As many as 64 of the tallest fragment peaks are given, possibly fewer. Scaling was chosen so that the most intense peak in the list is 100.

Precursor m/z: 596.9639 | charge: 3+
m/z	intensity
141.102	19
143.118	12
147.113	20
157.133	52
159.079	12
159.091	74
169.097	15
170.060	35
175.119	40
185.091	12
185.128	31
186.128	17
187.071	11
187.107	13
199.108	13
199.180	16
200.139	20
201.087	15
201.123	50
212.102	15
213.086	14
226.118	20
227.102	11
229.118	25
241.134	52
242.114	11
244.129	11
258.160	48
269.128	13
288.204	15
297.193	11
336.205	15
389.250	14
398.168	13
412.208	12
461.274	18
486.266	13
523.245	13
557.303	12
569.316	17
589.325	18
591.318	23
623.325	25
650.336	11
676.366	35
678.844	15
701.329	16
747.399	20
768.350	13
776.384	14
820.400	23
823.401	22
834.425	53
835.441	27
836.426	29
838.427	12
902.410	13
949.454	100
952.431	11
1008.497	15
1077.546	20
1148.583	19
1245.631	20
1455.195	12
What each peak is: 175.12 y1 +R, 288.20 y2 +I, 389.25 y3 +T, 589.33 y5 +AE, 676.37 y6 +S, 747.40 y7 +A, 834.43 y8 +S, 949.45 y9 +D, 1077.55 y10 +K, 1148.58 y11 +A, 1245.63 y12 +P, 623.33 y12^2, 678.84 y13-18^2, 823.40 b7-17, 412.21 b7-17^2, 258.16 a2, 297.19 int. PAK, 159.09 Imm-W
ID: WVEEPAKDSASAETIR
Conf.: near certain, 99%
Formula: C77H121N21O28
Theoretical neutral mass: 1787.8690 Da
Error: +0.5 ppm
Matched intensity: 40%
Taxon: Madurella mycetomatis
Observed mass: 1787.870 Da

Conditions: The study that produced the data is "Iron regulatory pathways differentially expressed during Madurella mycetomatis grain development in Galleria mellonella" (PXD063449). The sample is from Madurella mycetomatis. Experimental condition: strain: MM55; material: mycelia; treatment: iron limitation; time: 7 days; medium: iron-deplete yeast nitrogen base with glucose and glutamine, pH 6.5; extract: SDS lysate, FASP tryptic digest. Proteolytic enzyme: trypsin. Which instrument and fragmentation? Q Exactive and HCD.